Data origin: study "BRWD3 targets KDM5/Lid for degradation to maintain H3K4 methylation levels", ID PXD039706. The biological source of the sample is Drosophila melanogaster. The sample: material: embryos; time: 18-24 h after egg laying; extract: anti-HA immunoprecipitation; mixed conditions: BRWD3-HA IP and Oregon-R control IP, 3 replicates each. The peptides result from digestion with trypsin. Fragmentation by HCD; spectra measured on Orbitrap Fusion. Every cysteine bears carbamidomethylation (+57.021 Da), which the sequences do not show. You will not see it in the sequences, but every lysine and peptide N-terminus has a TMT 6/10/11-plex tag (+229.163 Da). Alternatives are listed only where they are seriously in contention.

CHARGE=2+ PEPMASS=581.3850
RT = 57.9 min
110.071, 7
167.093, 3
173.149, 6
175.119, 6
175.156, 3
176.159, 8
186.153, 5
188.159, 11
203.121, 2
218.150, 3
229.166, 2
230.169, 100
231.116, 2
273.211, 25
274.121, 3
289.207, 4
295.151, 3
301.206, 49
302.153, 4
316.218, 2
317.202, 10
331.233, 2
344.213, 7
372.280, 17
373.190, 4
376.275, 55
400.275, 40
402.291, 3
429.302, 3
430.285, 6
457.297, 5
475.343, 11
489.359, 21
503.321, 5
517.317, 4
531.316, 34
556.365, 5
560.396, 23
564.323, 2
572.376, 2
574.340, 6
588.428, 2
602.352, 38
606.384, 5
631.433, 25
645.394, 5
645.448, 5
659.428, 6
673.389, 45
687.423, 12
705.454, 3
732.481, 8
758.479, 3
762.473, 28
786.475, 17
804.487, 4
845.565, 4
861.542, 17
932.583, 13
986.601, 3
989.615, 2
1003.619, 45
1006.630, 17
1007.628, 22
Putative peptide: SLSGIVK
Estimated probability: 99%
Mods: only the fixed ones
Monoisotopic mass: 1160.7535 Da
Error: +1.7 ppm
Matched intensity: 28%
From protein: Staphylococcal nuclease domain-containing protein 1 (Tudor-SN, Q9W0S7)
Position in protein: 24-30
Observed mass: 1160.755 Da
Residues the ladder does not order: none
Fragment assignments:
110.071, 7 = none
167.093, 3 = none
173.149, 6 = none
175.119, 6 = none
175.156, 3 = none
176.159, 8 = none
186.153, 5 = none
188.159, 11 = none
203.121, 2 = none
218.150, 3 = none
229.166, 2 = none
230.169, 100 = cleaved tag
231.116, 2 = none
273.211, 25 = none
274.121, 3 = none
289.207, 4 = a1
295.151, 3 = none
301.206, 49 = none
302.153, 4 = none
316.218, 2 = none
317.202, 10 = b1
331.233, 2 = none
344.213, 7 = none
372.280, 17 = none
373.190, 4 = none
376.275, 55 = y1
400.275, 40 = none
402.291, 3 = a2
429.302, 3 = none
430.285, 6 = b2
457.297, 5 = none
475.343, 11 = y2
489.359, 21 = none
503.321, 5 = none
517.317, 4 = b3
531.316, 34 = none
556.365, 5 = none
560.396, 23 = none
564.323, 2 = none
572.376, 2 = p-H2O++
574.340, 6 = b4
588.428, 2 = y3
602.352, 38 = none
606.384, 5 = none
631.433, 25 = none
645.394, 5 = none
645.448, 5 = y4
659.428, 6 = a5
673.389, 45 = none
687.423, 12 = b5
705.454, 3 = none
732.481, 8 = y5
758.479, 3 = none
762.473, 28 = none
786.475, 17 = none
804.487, 4 = none
845.565, 4 = y6
861.542, 17 = none
932.583, 13 = none
986.601, 3 = none
989.615, 2 = none
1003.619, 45 = none
1006.630, 17 = none
1007.628, 22 = none